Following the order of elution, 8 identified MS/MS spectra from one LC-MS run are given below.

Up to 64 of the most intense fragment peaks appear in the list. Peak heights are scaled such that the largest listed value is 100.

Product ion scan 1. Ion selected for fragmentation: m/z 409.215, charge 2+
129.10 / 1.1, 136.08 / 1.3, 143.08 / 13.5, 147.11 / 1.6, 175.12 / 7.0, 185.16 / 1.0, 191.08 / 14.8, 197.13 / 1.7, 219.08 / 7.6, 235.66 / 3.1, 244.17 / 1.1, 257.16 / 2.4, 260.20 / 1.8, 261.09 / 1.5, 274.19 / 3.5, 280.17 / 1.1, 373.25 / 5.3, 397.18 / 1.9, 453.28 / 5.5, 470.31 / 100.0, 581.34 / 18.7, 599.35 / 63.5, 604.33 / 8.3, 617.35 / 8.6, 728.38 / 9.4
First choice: SMEPVVR
Confidence in the match: 0.99
Elemental formula: C34H60N10O11S; Protein match: Perilipin-1 (PLIN1, O60240); Cleavage: one end was not made by the enzyme
Assignments: [(470.31, "y4"), (599.35, "y5"), (581.34, "y5-H2O"), (191.08, "a2"), (219.08, "b2"), (175.12, "y1"), (453.28, "y4-NH3"), (373.25, "y3"), (274.19, "y2"), (235.66, "y4^2"), (257.16, "y2-NH3"), (197.13, "int. PV"), (261.09, "int. ME")]

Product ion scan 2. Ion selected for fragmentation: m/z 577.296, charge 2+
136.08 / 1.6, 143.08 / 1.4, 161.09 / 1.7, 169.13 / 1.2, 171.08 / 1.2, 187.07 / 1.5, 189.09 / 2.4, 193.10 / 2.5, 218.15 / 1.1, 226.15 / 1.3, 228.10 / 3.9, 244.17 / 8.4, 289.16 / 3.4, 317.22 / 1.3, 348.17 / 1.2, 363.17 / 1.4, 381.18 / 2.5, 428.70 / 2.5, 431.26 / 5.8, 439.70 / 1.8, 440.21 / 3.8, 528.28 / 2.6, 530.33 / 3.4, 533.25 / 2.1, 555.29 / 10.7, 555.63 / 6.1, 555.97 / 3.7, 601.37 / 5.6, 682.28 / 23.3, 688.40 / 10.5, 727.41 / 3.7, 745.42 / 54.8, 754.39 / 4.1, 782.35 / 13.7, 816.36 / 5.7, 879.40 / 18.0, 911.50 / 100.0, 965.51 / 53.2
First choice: STGYGSAVNVAK
Confidence in the match: 0.99
Elemental formula: C49H80N14O18; Cleavage: one end was not made by the enzyme
Assignments: [(745.42, "y8"), (965.51, "y10"), (688.40, "y7"), (431.26, "y4"), (601.37, "y6"), (228.10, "b3-H2O"), (727.41, "y8-H2O"), (530.33, "y5"), (189.09, "b2"), (161.09, "a2"), (136.08, "Imm-Y"), (317.22, "y3"), (171.08, "b2-H2O"), (218.15, "y2")]

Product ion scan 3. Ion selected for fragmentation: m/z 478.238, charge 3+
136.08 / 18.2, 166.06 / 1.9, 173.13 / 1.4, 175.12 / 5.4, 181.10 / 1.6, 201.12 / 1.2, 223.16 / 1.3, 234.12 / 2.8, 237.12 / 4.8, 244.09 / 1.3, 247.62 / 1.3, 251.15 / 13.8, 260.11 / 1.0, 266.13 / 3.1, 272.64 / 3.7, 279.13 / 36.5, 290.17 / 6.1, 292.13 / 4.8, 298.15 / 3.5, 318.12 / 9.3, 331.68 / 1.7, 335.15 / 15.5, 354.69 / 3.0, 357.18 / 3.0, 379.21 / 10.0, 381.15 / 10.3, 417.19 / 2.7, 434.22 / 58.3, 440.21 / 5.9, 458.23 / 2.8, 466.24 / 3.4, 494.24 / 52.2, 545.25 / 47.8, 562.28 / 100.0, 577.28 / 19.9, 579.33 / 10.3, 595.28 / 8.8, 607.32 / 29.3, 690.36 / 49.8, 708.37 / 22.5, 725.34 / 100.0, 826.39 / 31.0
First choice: IHQN(deam)ITYQVC(cam)R
Confidence in the match: 0.98
Elemental formula: C61H97N19O19S; Protein match: Nidogen-2 (NID2, Q14112)
Assignments: [(562.28, "y4"), (725.34, "y5"), (434.22, "y3"), (494.24, "b4"), (690.36, "b6-H2O"), (545.25, "y4-NH3"), (826.39, "y6"), (607.32, "b5"), (708.37, "b6"), (136.08, "Imm-Y"), (335.15, "y2"), (251.15, "b2"), (381.15, "int. HQN(deam)"), (579.33, "a5"), (379.21, "b3"), (318.12, "y2-NH3"), (175.12, "y1"), (292.13, "int. YQ"), (466.24, "a4"), (266.13, "int. HQ"), (354.69, "b6^2"), (357.18, "int. QN(deam)I"), (458.23, "int. QN(deam)IT"), (417.19, "y3-NH3"), (247.62, "b4^2"), (244.09, "int. QN(deam)"), (223.16, "a2"), (260.11, "int. VC(cam)")]

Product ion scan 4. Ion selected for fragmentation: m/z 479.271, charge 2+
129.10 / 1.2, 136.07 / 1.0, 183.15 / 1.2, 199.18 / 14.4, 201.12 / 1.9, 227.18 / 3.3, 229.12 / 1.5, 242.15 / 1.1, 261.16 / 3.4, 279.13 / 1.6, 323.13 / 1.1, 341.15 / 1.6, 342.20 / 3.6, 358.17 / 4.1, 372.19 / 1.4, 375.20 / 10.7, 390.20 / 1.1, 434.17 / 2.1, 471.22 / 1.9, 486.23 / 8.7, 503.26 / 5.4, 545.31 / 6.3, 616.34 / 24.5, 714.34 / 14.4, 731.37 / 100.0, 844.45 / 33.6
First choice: LLDLQNNK
Confidence in the match: 0.99
Elemental formula: C41H72N12O14; Cleavage: one end was not made by the enzyme
Assignments: [(731.37, "y6"), (844.45, "y7"), (616.34, "y5"), (199.18, "a2"), (714.34, "y6-NH3"), (375.20, "y3"), (486.23, "y4-NH3"), (503.26, "y4"), (358.17, "y3-NH3"), (342.20, "b3"), (261.16, "y2"), (227.18, "b2"), (471.22, "int. DLQN"), (201.12, "int. LD-CO"), (229.12, "int. LD"), (129.10, "y1-H2O"), (242.15, "int. LQ")]

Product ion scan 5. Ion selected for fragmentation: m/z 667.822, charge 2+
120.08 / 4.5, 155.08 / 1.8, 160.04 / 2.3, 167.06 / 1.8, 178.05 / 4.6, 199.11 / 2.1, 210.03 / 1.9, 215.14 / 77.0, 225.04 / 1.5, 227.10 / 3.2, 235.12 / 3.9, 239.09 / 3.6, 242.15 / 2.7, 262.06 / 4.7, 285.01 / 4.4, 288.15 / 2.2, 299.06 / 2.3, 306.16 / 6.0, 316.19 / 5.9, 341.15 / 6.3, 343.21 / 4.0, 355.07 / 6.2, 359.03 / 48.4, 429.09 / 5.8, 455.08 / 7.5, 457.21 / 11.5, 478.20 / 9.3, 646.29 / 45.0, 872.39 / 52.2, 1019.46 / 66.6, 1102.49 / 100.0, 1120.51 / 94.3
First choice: APHPDQPEFTPV
Confidence in the match: 0.90
Elemental formula: C61H87N15O19; Protein match: Collagen alpha-1(XIV) chain (COL14A1, Q05707); Cleavage: one end was not made by the enzyme
Assignments: [(1102.49, "b10-H2O"), (1120.51, "b10"), (215.14, "y2"), (1019.46, "b9"), (872.39, "b8"), (646.29, "b6"), (478.20, "int. HPDQ"), (341.15, "int. PDQ"), (306.16, "b3"), (316.19, "y3"), (120.08, "Imm-F"), (235.12, "int. PH"), (227.10, "int. PE"), (288.15, "b3-H2O"), (199.11, "int. TP")]

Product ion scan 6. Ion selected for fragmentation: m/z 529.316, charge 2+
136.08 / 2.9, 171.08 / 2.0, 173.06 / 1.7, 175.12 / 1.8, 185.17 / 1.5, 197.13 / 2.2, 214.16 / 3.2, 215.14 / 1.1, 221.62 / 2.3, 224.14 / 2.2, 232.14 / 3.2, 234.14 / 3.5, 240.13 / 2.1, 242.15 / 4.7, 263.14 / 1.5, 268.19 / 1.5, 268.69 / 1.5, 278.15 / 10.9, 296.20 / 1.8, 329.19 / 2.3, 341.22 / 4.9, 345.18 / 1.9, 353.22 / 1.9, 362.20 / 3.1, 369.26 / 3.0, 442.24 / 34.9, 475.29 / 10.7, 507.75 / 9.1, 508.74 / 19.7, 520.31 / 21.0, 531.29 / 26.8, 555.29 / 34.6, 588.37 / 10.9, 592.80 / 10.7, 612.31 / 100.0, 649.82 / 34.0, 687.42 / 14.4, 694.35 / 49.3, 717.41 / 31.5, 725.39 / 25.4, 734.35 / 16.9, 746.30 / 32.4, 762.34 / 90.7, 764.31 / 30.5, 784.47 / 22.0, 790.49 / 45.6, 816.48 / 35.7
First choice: QLVEILQSK
Confidence in the match: 0.99
Elemental formula: C47H84N12O15; Protein match: Unconventional myosin-Ic (MYO1C, O00159); Cleavage: one end was not made by the enzyme
Assignments: [(816.48, "y7"), (717.41, "y6"), (520.31, "precursor-H2O^2"), (588.37, "y5"), (475.29, "y4"), (341.22, "b3"), (242.15, "b2"), (234.14, "y2"), (214.16, "a2"), (362.20, "y3"), (224.14, "b2-H2O"), (345.18, "y3-NH3")]

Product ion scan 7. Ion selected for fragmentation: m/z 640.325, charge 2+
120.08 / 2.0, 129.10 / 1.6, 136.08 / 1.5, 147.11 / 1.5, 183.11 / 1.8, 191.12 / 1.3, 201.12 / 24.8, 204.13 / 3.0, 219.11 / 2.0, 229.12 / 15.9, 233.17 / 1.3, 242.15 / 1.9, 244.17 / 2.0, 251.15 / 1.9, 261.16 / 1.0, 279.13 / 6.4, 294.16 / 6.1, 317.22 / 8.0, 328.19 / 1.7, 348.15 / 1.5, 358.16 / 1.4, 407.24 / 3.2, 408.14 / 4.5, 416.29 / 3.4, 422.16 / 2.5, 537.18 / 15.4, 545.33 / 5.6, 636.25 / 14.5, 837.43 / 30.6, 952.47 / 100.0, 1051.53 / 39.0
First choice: DLVDYEEVLGK
Confidence in the match: 0.99
Elemental formula: C57H90N12O21; Protein match: Aspartyl/asparaginyl beta-hydroxylase (ASPH, Q12797); Cleavage: one end was not made by the enzyme
Assignments: [(952.47, "y8"), (1051.53, "y9"), (837.43, "y7"), (201.12, "a2"), (229.12, "b2"), (537.18, "int. DYEE"), (317.22, "y3"), (545.33, "y5"), (408.14, "int. DYE"), (416.29, "y4"), (204.13, "y2"), (422.16, "int. YEE"), (328.19, "b3"), (129.10, "y1-H2O"), (147.11, "y1"), (136.08, "Imm-Y"), (358.16, "int. EEV")]

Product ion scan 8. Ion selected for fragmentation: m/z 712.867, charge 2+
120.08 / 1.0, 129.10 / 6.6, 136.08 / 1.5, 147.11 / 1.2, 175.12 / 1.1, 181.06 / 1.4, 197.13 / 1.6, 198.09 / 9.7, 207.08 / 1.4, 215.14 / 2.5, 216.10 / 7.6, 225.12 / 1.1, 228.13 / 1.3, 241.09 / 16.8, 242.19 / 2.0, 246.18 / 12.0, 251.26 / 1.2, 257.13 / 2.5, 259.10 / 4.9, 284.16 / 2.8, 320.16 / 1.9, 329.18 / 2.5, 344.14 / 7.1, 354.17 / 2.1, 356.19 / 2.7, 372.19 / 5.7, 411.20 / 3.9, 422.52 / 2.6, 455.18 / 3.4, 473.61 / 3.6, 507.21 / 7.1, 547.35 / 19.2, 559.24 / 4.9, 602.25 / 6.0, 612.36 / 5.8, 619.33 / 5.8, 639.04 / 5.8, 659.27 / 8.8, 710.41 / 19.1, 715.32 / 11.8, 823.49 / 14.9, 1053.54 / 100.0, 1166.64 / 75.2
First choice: (carb)-SQIDDLYSTIKV
Confidence in the match: 0.85
Elemental formula: C62H101N15O23; Protein match: Long-chain-fatty-acid--CoA ligase 1 (ACSL1, P33121)
Assignments: [(1053.54, "y9"), (1166.64, "y10"), (547.35, "y5"), (710.41, "y6"), (241.09, "b2-H2O"), (823.49, "y7"), (246.18, "y2"), (715.32, "b6"), (344.14, "int. IDD"), (507.21, "int. DDLY"), (602.25, "b5"), (372.19, "b3"), (259.10, "b2"), (215.14, "int. TI"), (354.17, "b3-H2O"), (242.19, "int. IK"), (197.13, "int. TI-H2O"), (136.08, "Imm-Y")]

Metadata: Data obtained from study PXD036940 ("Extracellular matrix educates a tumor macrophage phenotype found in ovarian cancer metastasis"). Sampled organism(s): Homo sapiens. Sample conditions: clinical group: ovarian cancer metastasis; extract: ECM enrichment, urea solubilization, trypsin digest. Proteins were proteolysed with trypsin. Tandem mass spectra were obtained on Q Exactive.